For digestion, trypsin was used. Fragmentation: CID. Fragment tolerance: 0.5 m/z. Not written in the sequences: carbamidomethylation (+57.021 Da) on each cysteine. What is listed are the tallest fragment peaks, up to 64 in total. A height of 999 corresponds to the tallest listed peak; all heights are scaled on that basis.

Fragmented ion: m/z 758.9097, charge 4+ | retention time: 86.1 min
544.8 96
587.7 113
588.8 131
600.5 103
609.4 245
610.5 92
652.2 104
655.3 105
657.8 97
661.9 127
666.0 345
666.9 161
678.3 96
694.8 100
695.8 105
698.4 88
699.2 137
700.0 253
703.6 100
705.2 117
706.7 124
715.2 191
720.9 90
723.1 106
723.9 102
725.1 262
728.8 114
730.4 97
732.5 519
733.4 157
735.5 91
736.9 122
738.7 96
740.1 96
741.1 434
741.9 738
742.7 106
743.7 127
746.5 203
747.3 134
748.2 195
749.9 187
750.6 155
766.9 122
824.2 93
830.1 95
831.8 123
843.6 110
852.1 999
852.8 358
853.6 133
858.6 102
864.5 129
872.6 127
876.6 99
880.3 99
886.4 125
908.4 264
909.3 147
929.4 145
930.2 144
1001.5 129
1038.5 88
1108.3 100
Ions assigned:
y13²⁺ 766.9
y15²⁺ +GL 852.1
b11²⁺ 666.0
b13-H2O²⁺ 741.9
Assignment: YKELQDIITILGLDELSEEDRLTVAR
Conf.: strong, 90%
Modifications: none
Molecular formula: C133H222N34O46
Calculated mass: 3031.6077 Da
Intensity explained: 20%
Backbone bonds with an ion: 2 of 25
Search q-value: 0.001